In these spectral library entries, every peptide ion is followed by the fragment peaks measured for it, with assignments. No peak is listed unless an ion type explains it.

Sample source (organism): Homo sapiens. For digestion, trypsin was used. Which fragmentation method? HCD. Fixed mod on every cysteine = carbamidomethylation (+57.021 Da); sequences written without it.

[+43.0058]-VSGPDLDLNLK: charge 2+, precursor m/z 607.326
115.087 <999> a1
127.087 <123> int. GP-CO
129.102 <108> y1-H2O
130.086 <65> y1-NH3
143.082 <331> b1
147.113 <135> y1
155.082 <54> int. GP
185.092 <44> int. PD-CO
200.140 <51> int. LN-CO
212.103 <86> b2-H2O
213.087 <199> int. PD
228.135 <53> int. LN
230.113 <48> b2
260.197 <96> y2
269.125 <60> b3-H2O
270.108 <150> int. GPD
326.171 <61> int. PDL
343.161 <82> int. DLN
344.145 <49> int. DLD
357.141 <50> int. SGPD
357.214 <59> y3-NH3
374.240 <188> y3
441.198 <162> int. PDLD
456.245 <57> int. LDLN
487.324 <211> y4
554.282 <52> int. PDLDL
602.351 <238> y5
715.435 <200> y6
830.463 <264> y7
927.516 <155> y8
984.537 <72> y9
1071.569 <151> y10
Estimated confidence: 0.99